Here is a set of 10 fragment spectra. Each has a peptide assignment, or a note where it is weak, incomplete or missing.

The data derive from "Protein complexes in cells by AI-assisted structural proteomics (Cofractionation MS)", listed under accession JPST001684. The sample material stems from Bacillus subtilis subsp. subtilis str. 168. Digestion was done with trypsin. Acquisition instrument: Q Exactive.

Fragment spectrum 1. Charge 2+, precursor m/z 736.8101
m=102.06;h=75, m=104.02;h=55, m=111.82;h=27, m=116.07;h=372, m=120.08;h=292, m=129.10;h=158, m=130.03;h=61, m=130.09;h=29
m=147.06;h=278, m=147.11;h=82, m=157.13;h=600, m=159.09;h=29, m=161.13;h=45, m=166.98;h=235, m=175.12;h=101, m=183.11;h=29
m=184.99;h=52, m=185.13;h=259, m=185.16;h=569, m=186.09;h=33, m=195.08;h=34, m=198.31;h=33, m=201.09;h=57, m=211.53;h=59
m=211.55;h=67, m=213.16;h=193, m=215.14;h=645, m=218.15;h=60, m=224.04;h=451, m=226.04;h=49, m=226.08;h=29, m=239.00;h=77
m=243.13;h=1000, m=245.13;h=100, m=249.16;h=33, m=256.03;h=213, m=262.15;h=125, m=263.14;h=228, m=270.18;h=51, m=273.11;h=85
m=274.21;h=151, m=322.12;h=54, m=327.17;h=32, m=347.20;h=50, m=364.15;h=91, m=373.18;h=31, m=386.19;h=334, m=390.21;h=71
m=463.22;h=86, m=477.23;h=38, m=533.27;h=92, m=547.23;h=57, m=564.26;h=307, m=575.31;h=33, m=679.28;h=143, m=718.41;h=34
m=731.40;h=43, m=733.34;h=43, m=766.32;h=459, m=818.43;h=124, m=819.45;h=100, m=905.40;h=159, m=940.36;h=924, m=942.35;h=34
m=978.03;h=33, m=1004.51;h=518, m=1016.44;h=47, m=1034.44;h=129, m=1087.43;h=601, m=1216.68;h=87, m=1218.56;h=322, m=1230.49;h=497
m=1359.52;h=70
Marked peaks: 175.12 y1 +R, 262.15 y2 +S, 390.21 y3 +Q, 564.26 y4 +C[+71.0371], 679.28 y5 +D, 766.32 y6 +S, 940.36 y7 +C[+71.0371], 1087.43 y8 +F, 1230.49 y9 +E[+14.0157], 1359.52 y10 +E, 243.13 b2 +IE, 386.19 b3 +E[+14.0157], 245.13 y2-17, 373.18 y3-17, 547.23 y4-17, 215.14 a2, 322.12 int FC[+71.0371], 102.06 E immonium, 120.08 F immonium
Interpretation: IEE[+14.0157]FC[+71.0371]SDC[+71.0371]QSR
Certainty: possible

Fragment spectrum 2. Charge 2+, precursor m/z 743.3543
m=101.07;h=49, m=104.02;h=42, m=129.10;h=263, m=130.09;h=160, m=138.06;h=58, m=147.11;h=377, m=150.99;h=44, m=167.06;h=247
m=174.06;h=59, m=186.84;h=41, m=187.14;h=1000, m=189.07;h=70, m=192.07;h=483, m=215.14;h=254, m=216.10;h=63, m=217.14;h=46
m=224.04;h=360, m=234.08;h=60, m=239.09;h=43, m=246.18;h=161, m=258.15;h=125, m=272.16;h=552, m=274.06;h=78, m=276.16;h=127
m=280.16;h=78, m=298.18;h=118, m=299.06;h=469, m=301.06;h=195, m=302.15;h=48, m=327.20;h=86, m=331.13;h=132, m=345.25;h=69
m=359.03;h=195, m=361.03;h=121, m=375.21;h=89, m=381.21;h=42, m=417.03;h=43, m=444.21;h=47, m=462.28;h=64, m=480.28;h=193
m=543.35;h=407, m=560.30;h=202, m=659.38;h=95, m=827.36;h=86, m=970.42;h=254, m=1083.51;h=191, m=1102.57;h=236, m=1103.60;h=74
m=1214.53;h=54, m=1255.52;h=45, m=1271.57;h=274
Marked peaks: 147.11 y1 +K, 276.16 y2 +E, 827.36 y7, 970.42 y8 +E(+14.02), 1083.51 y9 +I, 1271.57 y11 +GM, 215.14 b2 +TL, 272.16 b3 +G, 129.10 y1-18, 130.09 y1-17, 258.15 y2-18, 444.21 y4-18, 187.14 a2, 189.07 int GM, 302.15 int LGM
Interpretation: TLGMIE(+14.02)NNHADEK
Certainty: probable
Elemental formula: C61H100N18O23S; Error: +0.7 ppm; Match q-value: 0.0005

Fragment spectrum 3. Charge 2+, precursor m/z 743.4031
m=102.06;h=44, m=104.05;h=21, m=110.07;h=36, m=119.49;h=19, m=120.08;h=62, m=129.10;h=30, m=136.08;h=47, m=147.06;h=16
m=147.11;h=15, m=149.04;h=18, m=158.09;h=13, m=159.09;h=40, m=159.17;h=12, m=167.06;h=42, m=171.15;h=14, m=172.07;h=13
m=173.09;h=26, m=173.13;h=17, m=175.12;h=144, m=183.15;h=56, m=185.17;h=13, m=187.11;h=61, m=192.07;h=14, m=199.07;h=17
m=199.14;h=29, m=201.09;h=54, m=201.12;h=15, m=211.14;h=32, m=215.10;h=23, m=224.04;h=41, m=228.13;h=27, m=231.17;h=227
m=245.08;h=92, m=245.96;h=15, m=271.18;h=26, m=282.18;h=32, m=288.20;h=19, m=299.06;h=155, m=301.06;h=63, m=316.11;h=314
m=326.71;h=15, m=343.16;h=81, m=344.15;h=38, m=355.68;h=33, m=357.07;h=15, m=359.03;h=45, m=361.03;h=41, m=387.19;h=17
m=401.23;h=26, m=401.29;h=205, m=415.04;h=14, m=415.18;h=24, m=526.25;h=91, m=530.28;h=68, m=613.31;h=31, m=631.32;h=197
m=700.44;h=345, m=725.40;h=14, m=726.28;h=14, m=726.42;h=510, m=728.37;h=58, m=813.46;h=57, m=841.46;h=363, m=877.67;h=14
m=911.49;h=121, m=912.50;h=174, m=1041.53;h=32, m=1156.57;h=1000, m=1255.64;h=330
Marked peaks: no ion series assigned
Interpretation: no confident match

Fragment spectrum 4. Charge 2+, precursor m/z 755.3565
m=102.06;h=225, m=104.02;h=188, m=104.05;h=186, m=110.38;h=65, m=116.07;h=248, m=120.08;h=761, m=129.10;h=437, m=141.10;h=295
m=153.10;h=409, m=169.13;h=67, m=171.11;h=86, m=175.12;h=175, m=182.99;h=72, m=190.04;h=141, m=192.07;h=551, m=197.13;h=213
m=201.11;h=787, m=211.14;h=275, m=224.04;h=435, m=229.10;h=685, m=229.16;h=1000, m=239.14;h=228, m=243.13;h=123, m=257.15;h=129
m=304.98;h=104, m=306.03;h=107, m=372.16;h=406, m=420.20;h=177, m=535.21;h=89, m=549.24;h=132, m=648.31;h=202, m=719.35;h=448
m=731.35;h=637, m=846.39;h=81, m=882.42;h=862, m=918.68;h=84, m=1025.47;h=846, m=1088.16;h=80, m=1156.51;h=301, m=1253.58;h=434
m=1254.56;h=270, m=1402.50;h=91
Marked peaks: 175.12 y1 +R, 420.20 y3 +MN, 549.24 y4 +E, 648.31 y5 +V, 719.35 y6 +A, 882.42 y7 +Y, 1025.47 y8 +E(+14.02), 1156.51 y9 +M, 257.15 b2 +E(+14.02)L, 239.14 b2-18, 116.07 a1, 229.16 a2, 171.11 int AV, 201.11 int PM-28, 211.14 int LP, 229.10 int PM, 372.16 int PME(+14.02), 102.06 E immonium, 104.05 M immonium
Interpretation: E(+14.02)LPME(+14.02)YAVEMNR
Certainty: probable
Elemental formula: C65H104N16O21S2; Error: -1.3 ppm

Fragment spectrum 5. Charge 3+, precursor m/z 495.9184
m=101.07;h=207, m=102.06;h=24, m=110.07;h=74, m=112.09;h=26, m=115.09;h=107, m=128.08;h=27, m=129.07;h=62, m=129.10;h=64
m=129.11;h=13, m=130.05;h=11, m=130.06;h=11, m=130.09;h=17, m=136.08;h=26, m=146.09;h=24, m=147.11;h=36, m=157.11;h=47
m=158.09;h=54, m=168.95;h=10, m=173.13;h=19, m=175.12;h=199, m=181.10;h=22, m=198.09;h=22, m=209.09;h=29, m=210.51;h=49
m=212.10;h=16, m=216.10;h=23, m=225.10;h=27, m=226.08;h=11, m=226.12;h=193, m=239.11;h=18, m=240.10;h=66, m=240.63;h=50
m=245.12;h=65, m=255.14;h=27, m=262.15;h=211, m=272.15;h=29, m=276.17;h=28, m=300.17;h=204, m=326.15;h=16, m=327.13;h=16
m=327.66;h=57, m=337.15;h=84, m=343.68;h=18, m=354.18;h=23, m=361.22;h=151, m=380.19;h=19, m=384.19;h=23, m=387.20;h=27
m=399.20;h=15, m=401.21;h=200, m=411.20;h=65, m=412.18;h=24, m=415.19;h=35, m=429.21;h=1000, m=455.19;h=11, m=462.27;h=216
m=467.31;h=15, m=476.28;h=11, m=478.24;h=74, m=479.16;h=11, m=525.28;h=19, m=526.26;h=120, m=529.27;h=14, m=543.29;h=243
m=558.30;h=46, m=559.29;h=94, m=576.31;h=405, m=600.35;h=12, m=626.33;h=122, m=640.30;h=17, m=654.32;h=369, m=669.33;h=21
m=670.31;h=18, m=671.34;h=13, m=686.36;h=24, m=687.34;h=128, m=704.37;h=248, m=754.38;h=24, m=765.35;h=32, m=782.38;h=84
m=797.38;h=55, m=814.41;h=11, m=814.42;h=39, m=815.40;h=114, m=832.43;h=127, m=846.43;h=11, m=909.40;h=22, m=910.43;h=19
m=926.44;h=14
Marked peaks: 175.12 y1 +R, 262.15 y2 +S, 361.22 y3 +V, 462.27 y4 +T, 576.31 y5 +N, 704.37 y6 +Q, 832.43 y7 +Q, 529.27 y9^2+ +PQ, 300.17 b2 +RE(+14.02), 429.21 b3 +E, 526.26 b4 +P, 654.32 b5 +Q, 327.66 b5^2+, 782.38 b6 +Q, 157.11 y1-18, 158.09 y1-17, 245.12 y2-17, 558.30 y5-18, 559.29 y5-17, 686.36 y6-18, 687.34 y6-17, 343.68 y6-18^2+, 814.42 y7-18, 815.40 y7-17, 411.20 b3-18, 412.18 b3-17, 765.35 b6-17, 129.11 a1, 401.21 a3, 626.33 a5, 754.38 a6, 198.09 int NT-18, 216.10 int NT, 226.12 int PQ, 354.18 int PQQ, 101.07 Q immonium, 102.06 E immonium, 112.09 R-17 immonium
Interpretation: RE(+14.02)EPQQQNTVSR
Certainty: likely
Alternative assignments: R(+14.02)EEPQQQNTVSR [unlikely]

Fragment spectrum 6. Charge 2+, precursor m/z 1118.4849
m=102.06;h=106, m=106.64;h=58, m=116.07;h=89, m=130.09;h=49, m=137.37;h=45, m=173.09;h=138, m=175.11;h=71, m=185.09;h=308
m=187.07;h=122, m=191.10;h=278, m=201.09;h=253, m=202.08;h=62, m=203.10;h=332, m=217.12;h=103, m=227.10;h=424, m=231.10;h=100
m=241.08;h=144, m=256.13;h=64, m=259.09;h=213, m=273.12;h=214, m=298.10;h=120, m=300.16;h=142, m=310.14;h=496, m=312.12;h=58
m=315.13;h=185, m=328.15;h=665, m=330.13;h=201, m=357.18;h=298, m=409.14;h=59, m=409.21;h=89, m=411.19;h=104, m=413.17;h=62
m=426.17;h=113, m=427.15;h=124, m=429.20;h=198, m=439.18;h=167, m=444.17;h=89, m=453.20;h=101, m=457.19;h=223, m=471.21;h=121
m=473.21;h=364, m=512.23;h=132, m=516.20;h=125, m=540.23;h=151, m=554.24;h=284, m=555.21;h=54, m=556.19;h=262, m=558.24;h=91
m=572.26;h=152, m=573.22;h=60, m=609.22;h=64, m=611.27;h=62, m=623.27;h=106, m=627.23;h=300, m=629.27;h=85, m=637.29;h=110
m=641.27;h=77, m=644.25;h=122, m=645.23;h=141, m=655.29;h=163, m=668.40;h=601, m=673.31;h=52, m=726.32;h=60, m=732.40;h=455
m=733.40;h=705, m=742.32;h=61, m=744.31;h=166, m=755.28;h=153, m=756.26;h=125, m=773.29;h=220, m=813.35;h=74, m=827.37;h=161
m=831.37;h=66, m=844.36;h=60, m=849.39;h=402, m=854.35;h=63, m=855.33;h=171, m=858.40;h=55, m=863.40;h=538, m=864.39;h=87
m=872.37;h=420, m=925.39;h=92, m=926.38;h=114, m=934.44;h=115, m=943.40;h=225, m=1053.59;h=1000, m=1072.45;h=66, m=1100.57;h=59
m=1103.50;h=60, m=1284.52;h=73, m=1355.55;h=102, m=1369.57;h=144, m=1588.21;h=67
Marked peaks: 191.10 y2 +TA, 863.40 y8, 934.44 y9 +A, 315.13 b3 +QGE, 444.17 b4 +E, 573.22 b5 +E, 644.25 b6 +A, 773.29 b7 +E, 872.37 b8 +V, 943.40 b9 +A, 1072.45 b10 +E, 173.09 y2-18, 298.10 b3-17, 426.17 b4-18, 427.15 b4-17, 555.21 b5-18, 556.19 b5-17, 627.23 b6-17, 755.28 b7-18, 756.26 b7-17, 854.35 b8-18, 855.33 b8-17, 925.39 b9-18, 926.38 b9-17, 1284.52 b12-18, 1355.55 b13-18, 300.16 int AEV, 310.14 int PET-18, 312.12 int EEA-18, 328.15 int PET, 330.13 int EEA, 429.20 int EAEV, 471.21 int PETE(+14.02), 572.26 int PETE(+14.02)T, 102.06 E immonium
Interpretation: QGEEEAEVAEETAPETE(+14.02)TTTA
Certainty: possible
Alternative assignments: QGEEEAEVAEETAPE(+14.02)TETTTA [unlikely]; QGEEEAEVAEE(+14.02)TAPETETTTA [unlikely]

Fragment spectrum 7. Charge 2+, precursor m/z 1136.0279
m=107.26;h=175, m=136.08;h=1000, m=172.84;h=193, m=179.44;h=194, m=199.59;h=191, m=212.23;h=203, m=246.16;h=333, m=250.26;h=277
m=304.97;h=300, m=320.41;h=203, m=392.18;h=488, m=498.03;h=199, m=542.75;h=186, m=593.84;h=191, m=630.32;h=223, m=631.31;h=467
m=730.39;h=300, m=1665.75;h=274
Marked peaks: 246.16 y2 +AR, 631.31 y6, 730.39 y7 +V, 1665.75 y15, 392.18 b3 +IDY, 136.08 Y immonium
Interpretation: IDYLTADEEDNYVVAQAN(+0.98)AR
Certainty: likely
Alternative assignments: IDYLTADEEDNYVVAQ(+0.98)ANAR [unlikely]

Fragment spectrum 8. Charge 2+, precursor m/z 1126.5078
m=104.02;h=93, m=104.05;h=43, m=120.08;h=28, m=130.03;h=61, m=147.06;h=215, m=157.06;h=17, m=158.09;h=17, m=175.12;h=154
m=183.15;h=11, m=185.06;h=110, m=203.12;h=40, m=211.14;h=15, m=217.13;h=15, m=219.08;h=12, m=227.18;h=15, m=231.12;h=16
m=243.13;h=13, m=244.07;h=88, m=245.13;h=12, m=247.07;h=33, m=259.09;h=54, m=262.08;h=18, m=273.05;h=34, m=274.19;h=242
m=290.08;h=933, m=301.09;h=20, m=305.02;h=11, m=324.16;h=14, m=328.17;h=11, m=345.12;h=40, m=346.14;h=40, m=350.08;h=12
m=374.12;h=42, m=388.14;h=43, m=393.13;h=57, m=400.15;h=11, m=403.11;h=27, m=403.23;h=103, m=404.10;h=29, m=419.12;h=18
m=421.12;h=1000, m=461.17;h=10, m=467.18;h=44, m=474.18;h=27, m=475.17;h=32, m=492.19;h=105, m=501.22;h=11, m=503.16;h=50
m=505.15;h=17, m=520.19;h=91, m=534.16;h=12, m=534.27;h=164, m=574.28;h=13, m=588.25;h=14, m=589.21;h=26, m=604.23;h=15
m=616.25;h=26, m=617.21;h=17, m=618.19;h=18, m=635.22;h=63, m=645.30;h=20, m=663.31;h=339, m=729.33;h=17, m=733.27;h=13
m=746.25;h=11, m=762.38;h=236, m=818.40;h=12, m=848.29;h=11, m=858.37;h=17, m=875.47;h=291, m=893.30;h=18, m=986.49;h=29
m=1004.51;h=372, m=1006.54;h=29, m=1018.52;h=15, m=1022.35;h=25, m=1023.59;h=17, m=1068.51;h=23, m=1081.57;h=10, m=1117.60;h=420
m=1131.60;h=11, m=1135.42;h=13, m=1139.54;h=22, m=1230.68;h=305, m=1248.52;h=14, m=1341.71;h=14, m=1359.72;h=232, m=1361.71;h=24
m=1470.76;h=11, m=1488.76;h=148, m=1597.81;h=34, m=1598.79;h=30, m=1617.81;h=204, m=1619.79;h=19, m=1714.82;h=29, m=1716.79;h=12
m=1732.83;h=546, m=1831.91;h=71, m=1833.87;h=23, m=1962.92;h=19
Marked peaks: no ion series assigned
Interpretation: no peptide assigned

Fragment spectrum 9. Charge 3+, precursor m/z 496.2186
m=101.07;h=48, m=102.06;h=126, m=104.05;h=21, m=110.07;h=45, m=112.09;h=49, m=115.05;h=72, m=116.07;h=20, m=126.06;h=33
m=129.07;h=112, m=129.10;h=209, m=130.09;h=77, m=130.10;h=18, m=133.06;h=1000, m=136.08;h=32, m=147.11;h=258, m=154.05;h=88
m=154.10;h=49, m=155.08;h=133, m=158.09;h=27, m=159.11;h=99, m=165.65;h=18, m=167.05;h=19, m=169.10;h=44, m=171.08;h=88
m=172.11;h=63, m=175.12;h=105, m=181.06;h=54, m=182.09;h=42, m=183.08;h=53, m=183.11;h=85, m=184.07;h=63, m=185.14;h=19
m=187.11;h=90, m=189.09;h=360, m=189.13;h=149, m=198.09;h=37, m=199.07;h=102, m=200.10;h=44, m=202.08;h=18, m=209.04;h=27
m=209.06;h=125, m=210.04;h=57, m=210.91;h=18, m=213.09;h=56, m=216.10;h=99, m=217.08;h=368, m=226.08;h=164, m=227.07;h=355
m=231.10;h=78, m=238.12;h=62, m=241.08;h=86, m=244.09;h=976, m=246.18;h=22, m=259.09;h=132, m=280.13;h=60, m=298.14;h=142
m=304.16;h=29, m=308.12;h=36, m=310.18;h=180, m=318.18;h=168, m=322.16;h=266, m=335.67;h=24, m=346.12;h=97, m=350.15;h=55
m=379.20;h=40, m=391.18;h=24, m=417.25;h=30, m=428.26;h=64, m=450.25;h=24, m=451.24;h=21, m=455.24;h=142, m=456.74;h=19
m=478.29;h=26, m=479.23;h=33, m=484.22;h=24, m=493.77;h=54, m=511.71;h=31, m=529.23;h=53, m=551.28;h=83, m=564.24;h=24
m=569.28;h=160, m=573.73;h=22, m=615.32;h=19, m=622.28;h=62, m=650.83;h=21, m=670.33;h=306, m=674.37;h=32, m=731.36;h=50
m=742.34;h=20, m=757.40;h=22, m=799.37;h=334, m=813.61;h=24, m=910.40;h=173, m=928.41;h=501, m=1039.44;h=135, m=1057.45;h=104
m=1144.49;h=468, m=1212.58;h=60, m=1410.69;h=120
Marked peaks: 175.12 y1 +R, 318.18 y2 +E(+14.02), 455.24 y3 +H, 569.28 y4 +N, 670.33 y5 +T, 335.67 y5^2+, 799.37 y6 +E, 928.41 y7 +E, 1057.45 y8 +E, 529.23 y8^2+, 1144.49 y9 +S, 622.28 y10^2+ +V, 244.09 b2 +DQ, 158.09 y1-17, 391.18 y6-18^2+, 910.40 y7-18, 1039.44 y8-18, 564.24 y9-17^2+, 226.08 b2-18, 227.07 b2-17, 216.10 a2, 159.11 int VS-28, 169.10 int VS-18, 187.11 int VS, 189.09 int SE-28, 199.07 int SE-18, 213.09 int ET-18, 217.08 int SE, 231.10 int ET, 241.08 int EE-18, 259.09 int EE, 346.12 int SEE, 101.07 Q immonium, 102.06 E immonium, 110.07 H immonium, 112.09 R-17 immonium
Interpretation: DQVSEEETNHE(+14.02)R
Certainty: likely
Alternative assignments: DQVSEEETNHER(+14.02) [unlikely]

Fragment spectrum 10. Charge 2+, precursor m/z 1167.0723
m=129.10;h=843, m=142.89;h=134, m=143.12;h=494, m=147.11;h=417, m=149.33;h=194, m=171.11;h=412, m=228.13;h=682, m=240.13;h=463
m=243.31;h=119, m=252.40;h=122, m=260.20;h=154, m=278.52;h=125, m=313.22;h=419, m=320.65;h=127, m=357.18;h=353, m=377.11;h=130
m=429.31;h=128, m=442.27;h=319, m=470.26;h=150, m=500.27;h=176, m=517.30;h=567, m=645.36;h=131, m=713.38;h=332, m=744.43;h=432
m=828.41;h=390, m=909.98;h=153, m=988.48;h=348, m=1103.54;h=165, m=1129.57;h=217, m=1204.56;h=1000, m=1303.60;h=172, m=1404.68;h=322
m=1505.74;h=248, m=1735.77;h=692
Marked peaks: 147.11 y1 +K, 260.20 y2 +L, 517.30 y4 +NE(+14.02), 645.36 y5 +Q, 744.43 y6 +V, 988.48 y8 +ED, 1103.54 y9 +D, 1204.56 y10 +T, 1404.68 y12 +TV, 1505.74 y13 +T, 1735.77 y15 +DD, 171.11 b2 +GL, 228.13 b3 +G, 470.26 b5 +IE, 713.38 b7 +KD, 828.41 b8 +D, 1129.57 b11 +TTV, 129.10 y1-18, 500.27 y4-17, 143.12 a2, 442.27 a5
Interpretation: GLGIEKDDTTVTDEDVQNE(+14.02)LK
Certainty: probable
Elemental formula: C97H161N25O41; Error: +0.8 ppm; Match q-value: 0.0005